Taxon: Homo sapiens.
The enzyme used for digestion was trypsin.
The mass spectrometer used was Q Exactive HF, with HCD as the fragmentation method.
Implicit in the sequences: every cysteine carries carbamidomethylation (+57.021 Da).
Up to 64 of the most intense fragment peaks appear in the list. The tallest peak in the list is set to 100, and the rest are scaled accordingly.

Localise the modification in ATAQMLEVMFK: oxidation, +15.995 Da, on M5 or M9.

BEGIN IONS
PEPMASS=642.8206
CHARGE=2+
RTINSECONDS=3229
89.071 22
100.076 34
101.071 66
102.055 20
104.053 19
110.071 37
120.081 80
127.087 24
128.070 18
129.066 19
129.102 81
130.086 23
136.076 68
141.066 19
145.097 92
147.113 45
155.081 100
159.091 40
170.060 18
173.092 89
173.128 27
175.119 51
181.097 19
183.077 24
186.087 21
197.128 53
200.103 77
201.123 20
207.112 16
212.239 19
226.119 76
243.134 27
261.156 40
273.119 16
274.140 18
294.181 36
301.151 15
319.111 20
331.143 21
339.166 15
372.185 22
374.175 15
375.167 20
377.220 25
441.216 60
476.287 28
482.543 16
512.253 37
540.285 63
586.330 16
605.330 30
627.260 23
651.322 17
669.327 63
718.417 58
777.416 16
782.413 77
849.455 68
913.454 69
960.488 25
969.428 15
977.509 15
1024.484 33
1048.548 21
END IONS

M9 is the site: ATAQMLEVM(+15.99)FK. Fits M9, not M5: y4 at 540.285, y5 at 669.327 and y6 at 782.413.

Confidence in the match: firm
Fragment matches: 147.113 y1; 294.181 y2; 441.216 y3; 540.285 y4; 669.327 y5; 782.413 y6; 913.454 y7; 173.092 b2; 372.185 b4; 129.102 y1-H2O; 130.086 y1-NH3; 377.220 y3-CH4SO; 476.287 y4-CH4SO; 605.330 y5-CH4SO; 651.322 y5-H2O; 718.417 y6-CH4SO; 849.455 y7-CH4SO; 977.509 y8-CH4SO; 1024.484 y8-NH3; 512.253 y8-H2O++; 1048.548 y9-CH4SO; 155.081 b2-H2O; 226.119 b3-H2O; 145.097 a2; 200.103 int. AQ; 243.134 int. LE; 301.151 int. TAQ; 331.143 int. AQM; 374.175 int. MLE; 101.071 immonium Q; 102.055 immonium E; 104.053 immonium M; 120.081 immonium F